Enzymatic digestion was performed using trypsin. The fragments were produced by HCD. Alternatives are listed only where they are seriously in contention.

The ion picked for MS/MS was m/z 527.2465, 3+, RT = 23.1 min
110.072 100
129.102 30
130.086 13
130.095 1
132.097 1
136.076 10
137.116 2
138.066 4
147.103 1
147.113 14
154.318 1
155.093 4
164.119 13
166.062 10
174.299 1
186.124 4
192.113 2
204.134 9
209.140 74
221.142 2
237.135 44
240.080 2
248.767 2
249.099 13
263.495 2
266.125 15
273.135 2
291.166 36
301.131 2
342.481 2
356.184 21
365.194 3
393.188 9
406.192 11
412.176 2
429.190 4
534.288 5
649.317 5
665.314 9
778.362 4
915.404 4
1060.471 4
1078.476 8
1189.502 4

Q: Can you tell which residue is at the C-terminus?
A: Lysine (K)

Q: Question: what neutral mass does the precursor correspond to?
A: Neutral mass = 3 × (m/z − 1.00728) = 1578.718 Da.

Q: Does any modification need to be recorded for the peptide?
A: None.

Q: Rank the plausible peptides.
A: HVHQYHEDKDSGK
Conf.: 0.99

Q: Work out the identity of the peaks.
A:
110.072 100 H immonium
129.102 30 y1-H2O
130.086 13 y1-NH3
130.095 1 ?
132.097 1 ?
136.076 10 Y immonium
137.116 2 ?
138.066 4 ?
147.103 1 ?
147.113 14 y1
154.318 1 ?
155.093 4 ?
164.119 13 ?
166.062 10 ?
174.299 1 ?
186.124 4 y2-H2O
192.113 2 ?
204.134 9 y2
209.140 74 a2
221.142 2 ?
237.135 44 b2
240.080 2 ?
248.767 2 ?
249.099 13 ?
263.495 2 ?
266.125 15 internal-HQ
273.135 2 internal-YH-CO
291.166 36 y3
301.131 2 internal-YH
342.481 2 ?
356.184 21 b3-H2O
365.194 3 internal-VHQ
393.188 9 ?
406.192 11 y4
412.176 2 ?
429.190 4 internal-HQY
534.288 5 y5
649.317 5 y6
665.314 9 b5
778.362 4 y7
915.404 4 y8
1060.471 4 y9-H2O
1078.476 8 y9
1189.502 4 y10-NH3

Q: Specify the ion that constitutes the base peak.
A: You are looking at H immonium at m/z 110.072, which corresponds to the immonium ion of histidine.

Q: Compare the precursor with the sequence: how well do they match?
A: Against the calculated m/z of 527.2464, the error is +0.1 ppm.